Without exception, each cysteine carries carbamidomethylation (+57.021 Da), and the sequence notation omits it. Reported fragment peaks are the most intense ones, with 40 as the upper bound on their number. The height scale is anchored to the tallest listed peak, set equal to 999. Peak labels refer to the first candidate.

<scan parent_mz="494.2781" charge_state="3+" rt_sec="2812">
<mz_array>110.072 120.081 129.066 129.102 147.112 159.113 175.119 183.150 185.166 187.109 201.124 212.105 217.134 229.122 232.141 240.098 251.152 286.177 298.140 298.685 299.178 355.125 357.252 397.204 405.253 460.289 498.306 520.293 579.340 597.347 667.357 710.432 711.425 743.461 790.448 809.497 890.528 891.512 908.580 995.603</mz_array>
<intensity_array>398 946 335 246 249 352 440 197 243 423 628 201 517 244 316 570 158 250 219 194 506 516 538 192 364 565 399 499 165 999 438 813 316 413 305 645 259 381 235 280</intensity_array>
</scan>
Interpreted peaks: 597.347: y5; 710.432: y6; 809.497: y7; 201.124: internal-LS; 240.098: b2-H2O; 460.289: y4; 355.125: b3-H2O; 299.178: y5++; 175.119: y1; 187.109: internal-SV; 498.306: y9++; 110.072: imm. H; 405.253: y7++; 159.113: internal-SV-CO; 995.603: y9; 286.177: internal-SVV; 579.340: y5-H2O; 251.152: internal-IH
Possible peptides:
#1 EQDLSVVIHTLAR (almost certain, 99%)
Formula: C64H109N19O21
Theoretical neutral mass: 1479.8045 Da
Precursor mass error: +5.3 ppm
Explained intensity: 53%
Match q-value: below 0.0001
Source protein: Cytosolic arginine sensor for mTORC1 subunit 1 (CASTOR1, Q0V8A3)
Residues: 127-139
Organism: Bos taurus
Neutral mass: 1479.812 Da
Order taken from the database: E1-L4, S5-V6, T10-A12

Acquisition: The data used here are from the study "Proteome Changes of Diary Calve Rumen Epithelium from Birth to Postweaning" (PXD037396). Sample organism: Bos taurus. Conditions of this sample: strain: Holstein; material: rumen epithelium. The proteins were cleaved with trypsin. Spectra were acquired by HCD fragmentation; the instrument was Q Exactive HF.